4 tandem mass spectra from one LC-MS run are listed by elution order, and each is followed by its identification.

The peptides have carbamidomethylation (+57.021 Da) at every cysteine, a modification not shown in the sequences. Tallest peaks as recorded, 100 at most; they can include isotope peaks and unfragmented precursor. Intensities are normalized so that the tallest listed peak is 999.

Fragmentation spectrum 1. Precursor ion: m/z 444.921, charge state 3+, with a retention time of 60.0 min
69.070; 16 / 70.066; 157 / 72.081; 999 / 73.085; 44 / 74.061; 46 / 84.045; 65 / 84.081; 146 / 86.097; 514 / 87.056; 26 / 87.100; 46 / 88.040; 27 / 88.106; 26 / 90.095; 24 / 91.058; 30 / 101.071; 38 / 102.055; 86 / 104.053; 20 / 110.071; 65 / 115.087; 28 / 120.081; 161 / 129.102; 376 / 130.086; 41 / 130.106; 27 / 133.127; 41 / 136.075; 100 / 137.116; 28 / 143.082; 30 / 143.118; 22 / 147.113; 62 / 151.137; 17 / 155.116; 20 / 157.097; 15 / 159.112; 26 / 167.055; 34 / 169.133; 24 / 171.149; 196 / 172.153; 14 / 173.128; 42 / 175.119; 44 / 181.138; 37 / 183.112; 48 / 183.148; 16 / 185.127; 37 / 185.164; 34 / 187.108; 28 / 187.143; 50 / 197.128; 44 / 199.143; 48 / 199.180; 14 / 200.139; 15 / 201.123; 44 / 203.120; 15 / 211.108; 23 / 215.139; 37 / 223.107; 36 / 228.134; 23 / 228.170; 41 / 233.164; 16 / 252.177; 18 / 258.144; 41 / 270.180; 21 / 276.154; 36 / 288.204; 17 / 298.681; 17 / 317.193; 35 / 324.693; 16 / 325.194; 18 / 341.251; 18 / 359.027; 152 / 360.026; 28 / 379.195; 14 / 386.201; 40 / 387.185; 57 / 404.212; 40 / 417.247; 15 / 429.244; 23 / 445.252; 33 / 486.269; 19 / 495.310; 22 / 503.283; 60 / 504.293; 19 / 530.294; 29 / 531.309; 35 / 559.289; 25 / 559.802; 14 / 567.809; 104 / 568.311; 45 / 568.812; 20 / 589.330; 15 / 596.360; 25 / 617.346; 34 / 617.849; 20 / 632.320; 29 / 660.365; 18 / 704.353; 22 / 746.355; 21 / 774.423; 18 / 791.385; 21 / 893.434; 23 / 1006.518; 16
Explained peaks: 147.11 -> y1+ +K; 74.06 -> y1++; 276.15 -> y2+ +E; 404.21 -> y3+ +Q; 503.28 -> y4+ +V; 632.32 -> y5+ +E; 746.36 -> y6+ +N; 893.43 -> y7+ +F; 1006.52 -> y8+ +L; 567.81 -> y9++ +K; 617.35 -> y10++ +V; 199.14 -> b2+ +VV; 129.10 -> y1-H2O+; 130.09 -> y1-NH3+; 258.14 -> y2-H2O+; 386.20 -> y3-H2O+; 387.19 -> y3-NH3+; 559.29 -> y9-NH3++; 155.12 -> b3-H2O++; 171.15 -> a2+; 200.14 -> int. VQ-CO; 228.13 -> int. VQ; 228.17 -> int. VK; 341.25 -> int. VKL; 72.08 -> Imm-V; 84.05 -> Imm-E-H2O; 84.08 -> Imm-K-NH3; 86.10 -> Imm-L/I; 87.06 -> Imm-N; 101.07 -> Imm-Q; 102.06 -> Imm-E; 120.08 -> Imm-F; 73.09 -> Imm-V isotope; 87.10 -> Imm-L/I isotope; 130.11 -> y1-H2O+ isotope; 172.15 -> a2+ isotope; 568.31 -> y9++ isotope; 568.81 -> y9++ 2nd isotope; 617.85 -> y10++ isotope
Potential peptides:
1. VVKLFNEVQEK, probability 0.99
Chemical formula: C61H101N15O18

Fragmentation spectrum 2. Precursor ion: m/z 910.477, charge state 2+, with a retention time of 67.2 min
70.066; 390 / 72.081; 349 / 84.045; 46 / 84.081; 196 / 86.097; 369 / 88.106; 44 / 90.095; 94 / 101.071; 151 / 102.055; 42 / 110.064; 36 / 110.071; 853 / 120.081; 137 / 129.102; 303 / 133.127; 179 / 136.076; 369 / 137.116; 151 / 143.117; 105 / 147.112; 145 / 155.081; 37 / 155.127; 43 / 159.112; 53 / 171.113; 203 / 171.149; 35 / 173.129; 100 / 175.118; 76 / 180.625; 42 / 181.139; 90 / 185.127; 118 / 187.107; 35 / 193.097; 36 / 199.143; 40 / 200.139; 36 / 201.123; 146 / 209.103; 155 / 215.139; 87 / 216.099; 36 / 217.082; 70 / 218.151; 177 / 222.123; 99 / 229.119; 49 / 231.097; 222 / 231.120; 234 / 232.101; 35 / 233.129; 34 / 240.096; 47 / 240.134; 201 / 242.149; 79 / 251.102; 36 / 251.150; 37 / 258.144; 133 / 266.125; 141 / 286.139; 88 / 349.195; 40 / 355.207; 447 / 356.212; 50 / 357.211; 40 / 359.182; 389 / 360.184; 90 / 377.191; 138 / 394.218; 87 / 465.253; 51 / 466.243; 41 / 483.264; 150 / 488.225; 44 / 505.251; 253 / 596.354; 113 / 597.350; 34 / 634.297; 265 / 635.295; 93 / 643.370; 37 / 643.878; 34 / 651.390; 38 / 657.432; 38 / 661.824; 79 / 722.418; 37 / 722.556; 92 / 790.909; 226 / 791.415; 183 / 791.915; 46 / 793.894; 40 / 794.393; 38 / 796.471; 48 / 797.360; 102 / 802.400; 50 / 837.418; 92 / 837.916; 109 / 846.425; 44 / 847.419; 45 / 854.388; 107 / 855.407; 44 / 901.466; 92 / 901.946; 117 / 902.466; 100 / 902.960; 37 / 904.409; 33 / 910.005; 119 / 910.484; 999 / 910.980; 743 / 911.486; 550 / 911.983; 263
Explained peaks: 147.11 -> y1+ +K; 218.15 -> y2+ +A; 355.21 -> y3+ +H; 483.26 -> y4+ +Q; 596.35 -> y5+ +L; 796.47 -> y7+ +SI; 790.91 -> y13++; 240.13 -> b2+ +(-17.03)-QK; 377.19 -> b3+ +H; 505.25 -> b4+ +Q; 634.30 -> b5+ +E; 797.36 -> b6+ +Y; 837.42 -> b14++; 129.10 -> y1-H2O+; 200.14 -> y2-H2O+; 201.12 -> y2-NH3+; 465.25 -> y4-H2O+; 466.24 -> y4-NH3+; 222.12 -> b2-H2O+; 359.18 -> b3-H2O+; 488.23 -> b4-NH3+; 84.05 -> a1+; 349.20 -> a3+; 901.47 -> parent-H2O++; 901.95 -> parent-NH3++; 209.10 -> int. HA; 242.15 -> int. LQ; 266.13 -> int. HQ; 394.22 -> int. KHQ; 84.08 -> Imm-K-NH3; 86.10 -> Imm-L/I; 101.07 -> Imm-Q; 102.06 -> Imm-E; 110.07 -> Imm-H; 136.08 -> Imm-Y; 356.21 -> y3+ isotope; 360.18 -> b3-H2O+ isotope; 635.30 -> b5+ isotope; 791.42 -> y13++ isotope; 791.92 -> y13++ 2nd isotope; 837.92 -> b14++ isotope
Potential peptides:
1. (-17.03)-QKHQEYLNSILQHAK, probability 0.99
Chemical formula: C81H126N24O24

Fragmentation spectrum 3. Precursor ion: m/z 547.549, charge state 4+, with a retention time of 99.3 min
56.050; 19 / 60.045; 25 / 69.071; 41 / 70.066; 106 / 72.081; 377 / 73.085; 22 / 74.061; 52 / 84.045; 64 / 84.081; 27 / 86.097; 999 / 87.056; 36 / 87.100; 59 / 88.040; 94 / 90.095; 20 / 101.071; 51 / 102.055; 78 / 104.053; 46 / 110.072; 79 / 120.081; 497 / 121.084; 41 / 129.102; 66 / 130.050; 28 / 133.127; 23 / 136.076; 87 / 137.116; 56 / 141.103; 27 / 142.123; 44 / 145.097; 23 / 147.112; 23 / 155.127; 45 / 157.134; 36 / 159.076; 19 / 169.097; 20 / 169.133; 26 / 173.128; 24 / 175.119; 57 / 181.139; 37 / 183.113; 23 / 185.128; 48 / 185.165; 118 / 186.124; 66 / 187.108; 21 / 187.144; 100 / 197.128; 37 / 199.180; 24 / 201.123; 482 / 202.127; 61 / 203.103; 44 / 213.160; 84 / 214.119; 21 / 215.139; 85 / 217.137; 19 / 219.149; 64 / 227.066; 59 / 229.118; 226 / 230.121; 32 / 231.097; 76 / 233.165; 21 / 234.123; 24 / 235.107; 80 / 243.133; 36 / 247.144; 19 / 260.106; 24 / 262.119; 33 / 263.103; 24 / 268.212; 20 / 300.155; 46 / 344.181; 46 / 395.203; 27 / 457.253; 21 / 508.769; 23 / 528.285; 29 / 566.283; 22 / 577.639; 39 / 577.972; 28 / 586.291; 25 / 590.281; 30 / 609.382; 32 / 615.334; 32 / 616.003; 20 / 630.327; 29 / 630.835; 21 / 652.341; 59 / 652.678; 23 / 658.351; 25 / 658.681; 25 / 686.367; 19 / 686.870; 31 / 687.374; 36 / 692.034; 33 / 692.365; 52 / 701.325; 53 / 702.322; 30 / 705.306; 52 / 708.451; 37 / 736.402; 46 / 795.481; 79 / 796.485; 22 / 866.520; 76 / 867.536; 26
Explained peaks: 175.12 -> y1+ +R; 652.34 -> y5+; 395.20 -> y6++ +H; 508.77 -> y8++ +LN; 566.28 -> y9++ +D; 630.33 -> y10++ +K; 686.87 -> y11++ +L; 736.40 -> y12++ +V; 577.64 -> y14+++ +MQ; 615.33 -> y15+++ +L; 658.35 -> y16+++ +E; 692.03 -> y17+++ +T; 215.14 -> b2+ +IT; 344.18 -> b3+ +E; 197.13 -> b2-H2O+; 187.14 -> a2+; 72.08 -> Imm-V; 74.06 -> Imm-T; 84.05 -> Imm-E-H2O; 84.08 -> Imm-K-NH3; 86.10 -> Imm-L/I; 87.06 -> Imm-N; 88.04 -> Imm-D; 101.07 -> Imm-Q; 102.06 -> Imm-E; 104.05 -> Imm-M; 110.07 -> Imm-H; 136.08 -> Imm-Y; 73.09 -> Imm-V isotope; 87.10 -> Imm-L/I isotope; 577.97 -> y14+++ isotope; 658.68 -> y16+++ isotope; 687.37 -> y11++ isotope; 692.37 -> y17+++ isotope
Potential peptides:
1. ITELMQVLKDLNHGKYER, probability 0.90
Chemical formula: C96H159N27O29S

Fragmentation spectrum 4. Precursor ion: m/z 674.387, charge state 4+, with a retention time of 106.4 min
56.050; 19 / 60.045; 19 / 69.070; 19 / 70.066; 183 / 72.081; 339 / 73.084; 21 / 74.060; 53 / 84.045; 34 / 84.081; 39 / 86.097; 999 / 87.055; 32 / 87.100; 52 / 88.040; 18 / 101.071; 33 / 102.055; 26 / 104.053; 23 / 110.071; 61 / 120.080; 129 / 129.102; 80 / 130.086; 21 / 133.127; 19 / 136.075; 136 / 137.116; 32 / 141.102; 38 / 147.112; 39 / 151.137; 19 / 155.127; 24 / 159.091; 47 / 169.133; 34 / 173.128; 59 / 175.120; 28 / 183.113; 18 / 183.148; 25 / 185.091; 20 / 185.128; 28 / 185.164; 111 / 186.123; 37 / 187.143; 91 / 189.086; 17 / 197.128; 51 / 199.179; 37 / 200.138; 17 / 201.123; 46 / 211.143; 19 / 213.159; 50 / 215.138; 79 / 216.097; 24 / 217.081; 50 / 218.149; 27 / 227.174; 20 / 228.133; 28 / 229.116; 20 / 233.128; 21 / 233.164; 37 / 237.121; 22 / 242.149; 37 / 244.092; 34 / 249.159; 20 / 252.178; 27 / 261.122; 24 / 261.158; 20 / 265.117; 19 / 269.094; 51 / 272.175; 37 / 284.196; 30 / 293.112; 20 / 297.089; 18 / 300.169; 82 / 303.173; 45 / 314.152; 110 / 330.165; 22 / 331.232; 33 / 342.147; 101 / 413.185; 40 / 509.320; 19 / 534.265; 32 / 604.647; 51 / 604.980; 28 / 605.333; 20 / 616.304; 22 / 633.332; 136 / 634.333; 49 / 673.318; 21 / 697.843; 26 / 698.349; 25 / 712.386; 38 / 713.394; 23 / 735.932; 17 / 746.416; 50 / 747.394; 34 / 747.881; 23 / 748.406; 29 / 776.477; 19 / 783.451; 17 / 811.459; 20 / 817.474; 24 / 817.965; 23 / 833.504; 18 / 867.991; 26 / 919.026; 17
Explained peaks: 147.11 -> y1+ +K; 74.06 -> y1++; 218.15 -> y2+ +A; 331.23 -> y3+ +L; 735.93 -> y12++; 817.47 -> y13++ +Y; 867.99 -> y14++ +T; 534.27 -> b5+; 633.33 -> b6+ +V; 746.42 -> b7+ +L; 129.10 -> y1-H2O+; 130.09 -> y1-NH3+; 200.14 -> y2-H2O+; 201.12 -> y2-NH3+; 616.30 -> b6-NH3+; 60.05 -> a1+; 185.13 -> int. LA; 185.16 -> int. VL-CO; 186.12 -> int. GK; 187.14 -> int. LT-CO; 197.13 -> int. LT-H2O; 199.18 -> int. LL-CO; 213.16 -> int. VL; 215.14 -> int. LT; 227.17 -> int. LL; 237.12 -> int. TY-CO; 265.12 -> int. TY; 293.11 -> int. YE; 72.08 -> Imm-V; 84.05 -> Imm-E-H2O; 84.08 -> Imm-K-NH3; 86.10 -> Imm-L/I; 87.06 -> Imm-N; 88.04 -> Imm-D; 102.06 -> Imm-E; 110.07 -> Imm-H; 120.08 -> Imm-F; 136.08 -> Imm-Y; 73.08 -> Imm-V isotope; 87.10 -> Imm-L/I isotope; 634.33 -> b6+ isotope
Potential peptides:
1. SGKFNVLLTTYEYIIKDKHILAK, probability 0.90
Chemical formula: C127H204N30O34

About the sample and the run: Sample source (organism): Homo sapiens. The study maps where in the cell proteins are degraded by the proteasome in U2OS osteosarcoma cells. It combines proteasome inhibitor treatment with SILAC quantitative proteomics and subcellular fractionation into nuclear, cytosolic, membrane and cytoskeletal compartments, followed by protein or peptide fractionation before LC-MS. Recorded for this sample: strain: U2OS; material: cells; extract: nuclear fraction; method: SILAC labelling, Q Exactive. Digest: trypsin. How were the ions fragmented? By HCD.